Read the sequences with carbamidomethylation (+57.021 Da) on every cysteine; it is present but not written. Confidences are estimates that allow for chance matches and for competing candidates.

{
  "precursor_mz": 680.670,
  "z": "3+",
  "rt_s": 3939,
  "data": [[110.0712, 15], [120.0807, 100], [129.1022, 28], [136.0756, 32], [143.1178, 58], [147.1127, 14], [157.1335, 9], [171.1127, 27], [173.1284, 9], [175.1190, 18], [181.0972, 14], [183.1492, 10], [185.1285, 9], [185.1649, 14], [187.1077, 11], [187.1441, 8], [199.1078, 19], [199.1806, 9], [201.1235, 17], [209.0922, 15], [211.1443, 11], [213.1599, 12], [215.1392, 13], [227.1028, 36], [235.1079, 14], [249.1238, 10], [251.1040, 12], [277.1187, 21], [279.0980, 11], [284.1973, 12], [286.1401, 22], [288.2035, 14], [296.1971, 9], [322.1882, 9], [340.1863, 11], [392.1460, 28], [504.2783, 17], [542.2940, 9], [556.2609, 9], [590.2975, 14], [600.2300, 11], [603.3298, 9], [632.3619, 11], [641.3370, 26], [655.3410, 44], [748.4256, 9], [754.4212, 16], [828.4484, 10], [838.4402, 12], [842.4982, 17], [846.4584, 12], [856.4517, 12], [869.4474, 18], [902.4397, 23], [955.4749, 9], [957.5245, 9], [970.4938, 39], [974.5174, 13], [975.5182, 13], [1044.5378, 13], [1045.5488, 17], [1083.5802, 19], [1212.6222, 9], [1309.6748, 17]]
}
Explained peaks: y1 +R (175.12) | y2 +I (288.20) | y4 +SE (504.28) | y5 +H (641.34) | y6 +I (754.42) | y7 +D (869.45) | y8 +T (970.49) | y9 +I (1083.58) | y9++ (542.29) | y10 +E (1212.62) | y11 +P (1309.67) | y11++ (655.34) | b2 +EP (227.10) | b2-H2O (209.09) | b5-H2O (600.23) | a2 (199.11) | int LPE (340.19) | int FED (392.15) | int PEITD (556.26) | Imm-H (110.07) | Imm-F (120.08)
Putative peptide: EPFEDLPEITDIHSEIR
Estimated confidence: confident, 99%
Other contenders: none in contention
Formula: C90H138N22O32; Monoisotopic mass: 2038.9848 Da; Intensity explained: 44%; Bond coverage: 11 of 16; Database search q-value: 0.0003

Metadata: Peptides were generated by digestion with trypsin. These are HCD spectra acquired on Orbitrap Exploris 480.